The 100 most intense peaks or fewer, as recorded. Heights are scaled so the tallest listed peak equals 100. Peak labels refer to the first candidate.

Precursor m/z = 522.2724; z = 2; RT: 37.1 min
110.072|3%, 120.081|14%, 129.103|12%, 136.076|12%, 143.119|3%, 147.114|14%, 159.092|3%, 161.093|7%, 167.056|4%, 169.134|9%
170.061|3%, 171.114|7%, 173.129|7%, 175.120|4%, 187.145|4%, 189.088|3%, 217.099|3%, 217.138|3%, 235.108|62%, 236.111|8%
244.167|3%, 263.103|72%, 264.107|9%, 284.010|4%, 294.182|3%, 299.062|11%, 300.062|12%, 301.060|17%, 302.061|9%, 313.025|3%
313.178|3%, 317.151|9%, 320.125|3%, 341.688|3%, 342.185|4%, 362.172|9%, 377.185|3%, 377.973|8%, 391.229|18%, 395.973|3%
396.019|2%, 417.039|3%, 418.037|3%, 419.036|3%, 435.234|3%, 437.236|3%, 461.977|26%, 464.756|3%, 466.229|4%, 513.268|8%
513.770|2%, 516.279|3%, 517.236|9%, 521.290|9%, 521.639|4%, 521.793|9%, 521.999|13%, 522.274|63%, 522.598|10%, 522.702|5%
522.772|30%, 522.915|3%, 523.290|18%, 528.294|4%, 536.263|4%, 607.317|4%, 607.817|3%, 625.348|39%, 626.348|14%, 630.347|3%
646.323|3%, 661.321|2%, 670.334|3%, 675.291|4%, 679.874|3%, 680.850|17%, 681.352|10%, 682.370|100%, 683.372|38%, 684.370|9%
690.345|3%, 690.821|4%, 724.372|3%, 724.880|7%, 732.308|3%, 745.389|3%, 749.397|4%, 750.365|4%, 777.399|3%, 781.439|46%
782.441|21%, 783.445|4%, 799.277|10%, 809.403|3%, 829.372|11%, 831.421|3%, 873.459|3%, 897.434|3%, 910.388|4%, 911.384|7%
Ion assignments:
- y1, 147.11
- y2, 294.18
- y4, 528.29
- y5, 625.35
- y5²⁺, 313.18
- y6, 682.37
- y6²⁺, 341.69
- y7, 781.44
- y8²⁺, 464.76
- b2, 263.10
- b3, 362.17
- b7, 750.37
- b8, 897.43
- y1-H2O, 129.10
- a2, 235.11
- prec-H2O²⁺, 513.27
- prec²⁺, 522.27
- imm. H, 110.07
- imm. F, 120.08
- a2 13C, 236.11
- b2 13C, 264.11
- prec-H2O²⁺ 13C, 513.77
- prec²⁺ 13C, 522.77
- y5 13C, 626.35
- y6 13C, 683.37
- y6 13C2, 684.37
- y7 13C, 782.44
- y7 13C2, 783.45
Best match: N[+0.9840]FVGPPHFK
Certainty: high
Chemical formula: C51H70N12O12 | Explained intensity: 58% | Protein: Cytoplasmic FMR1-interacting protein 2 (CYFIP2, Q96F07) | Residues: 931-939 | Taxon: Homo sapiens

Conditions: In terms of species, the sample is from Homo sapiens. The digesting enzyme was trypsin. Fragmentation = HCD.